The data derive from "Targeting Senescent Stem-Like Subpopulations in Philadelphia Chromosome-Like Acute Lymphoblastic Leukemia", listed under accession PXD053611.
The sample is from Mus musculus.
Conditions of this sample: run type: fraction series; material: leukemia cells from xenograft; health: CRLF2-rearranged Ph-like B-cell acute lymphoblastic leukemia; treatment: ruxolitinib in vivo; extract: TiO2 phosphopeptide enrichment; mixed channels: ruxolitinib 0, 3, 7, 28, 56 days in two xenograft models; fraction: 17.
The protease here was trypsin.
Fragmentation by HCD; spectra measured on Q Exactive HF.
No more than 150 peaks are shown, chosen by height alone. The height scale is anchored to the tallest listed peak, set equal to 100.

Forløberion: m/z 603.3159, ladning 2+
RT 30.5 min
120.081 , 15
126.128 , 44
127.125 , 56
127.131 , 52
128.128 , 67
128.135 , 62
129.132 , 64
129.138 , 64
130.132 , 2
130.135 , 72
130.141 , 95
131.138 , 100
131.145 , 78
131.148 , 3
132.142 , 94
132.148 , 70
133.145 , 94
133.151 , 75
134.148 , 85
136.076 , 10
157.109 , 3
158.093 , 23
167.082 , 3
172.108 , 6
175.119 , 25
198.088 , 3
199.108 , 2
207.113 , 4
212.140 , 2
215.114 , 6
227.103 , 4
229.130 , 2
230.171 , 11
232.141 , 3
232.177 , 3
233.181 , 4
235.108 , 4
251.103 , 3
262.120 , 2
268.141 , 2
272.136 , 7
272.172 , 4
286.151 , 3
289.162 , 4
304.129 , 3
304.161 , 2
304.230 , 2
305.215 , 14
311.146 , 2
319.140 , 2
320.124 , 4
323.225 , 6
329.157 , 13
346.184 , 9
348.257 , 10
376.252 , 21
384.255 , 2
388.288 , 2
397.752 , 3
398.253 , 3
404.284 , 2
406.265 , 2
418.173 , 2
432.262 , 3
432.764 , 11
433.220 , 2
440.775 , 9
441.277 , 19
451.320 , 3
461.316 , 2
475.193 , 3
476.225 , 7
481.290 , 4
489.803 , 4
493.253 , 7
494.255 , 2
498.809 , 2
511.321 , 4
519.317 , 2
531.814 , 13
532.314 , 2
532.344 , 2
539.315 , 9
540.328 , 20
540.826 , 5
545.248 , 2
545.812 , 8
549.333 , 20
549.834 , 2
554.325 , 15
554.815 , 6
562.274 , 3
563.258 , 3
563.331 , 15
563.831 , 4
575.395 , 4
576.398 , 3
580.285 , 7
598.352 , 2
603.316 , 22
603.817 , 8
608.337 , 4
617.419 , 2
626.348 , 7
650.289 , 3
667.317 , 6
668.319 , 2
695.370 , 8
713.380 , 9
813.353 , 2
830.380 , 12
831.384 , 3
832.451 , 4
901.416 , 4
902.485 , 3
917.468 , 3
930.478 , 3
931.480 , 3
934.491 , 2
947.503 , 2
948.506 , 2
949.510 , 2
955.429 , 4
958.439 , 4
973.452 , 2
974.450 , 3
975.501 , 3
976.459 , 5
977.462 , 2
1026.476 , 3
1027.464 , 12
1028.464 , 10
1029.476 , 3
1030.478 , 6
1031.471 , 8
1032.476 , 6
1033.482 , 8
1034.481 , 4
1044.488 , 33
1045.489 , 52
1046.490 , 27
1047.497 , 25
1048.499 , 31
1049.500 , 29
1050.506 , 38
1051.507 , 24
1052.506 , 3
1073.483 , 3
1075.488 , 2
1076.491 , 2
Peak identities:
- y1, 175.119
- y2, 232.141
- y3, 289.162
- y4, 346.184
- y5, 493.253
- y6, 580.285
- y7, 667.317
- y8, 830.380
- b1, 376.252
- b2, 539.315
- b3, 626.348
- b4, 713.380
- b6, 917.468
- y1-H2O, 157.109
- y1-NH3, 158.093
- y2-NH3, 215.114
- y3-NH3, 272.136
- y4-NH3, 329.157
- y5-NH3, 476.225
- y6-H2O, 562.274
- y6-NH3, 563.258
- y7-NH3, 650.289
- y8-NH3, 813.353
- b3-H2O, 608.337
- b4-H2O, 695.370
- a1, 348.257
- a2, 511.321
- a3, 598.352
- p(2+), 603.316
- int(FGG), 262.120
- int(FGGG), 319.140
- immonium F, 120.081
- immonium Y, 136.076
- whole tag, 305.215
- tag reporter, 126.128
- tag reporter, 127.125
- tag reporter, 127.131
- tag reporter, 128.128
- tag reporter, 128.135
- tag reporter, 129.132
- tag reporter, 129.138
- tag reporter, 130.132
- tag reporter, 130.135
- tag reporter, 130.141
- tag reporter, 131.138
- tag reporter, 131.145
- tag reporter, 131.148
- tag reporter, 132.142
- tag reporter, 132.148
- tag reporter, 133.145
- tag reporter, 133.151
- tag reporter, 134.148
- y5 iso1, 494.255
- p(2+) iso1, 603.817
- y7 iso1, 668.319
- y8 iso1, 831.384
Likeliest peptide: [TMTpro]-AYSSFGGGR
Certainty: 0.99
Other contenders: none
Modifications: a TMTpro tag on the N-terminus; Molecular formula: C47[13C]7H81N13[15N]2O16; Theoretical neutral mass: 1204.6161 Da; Precursor mass error: +0.9 ppm; Observed mass: 1204.617 Da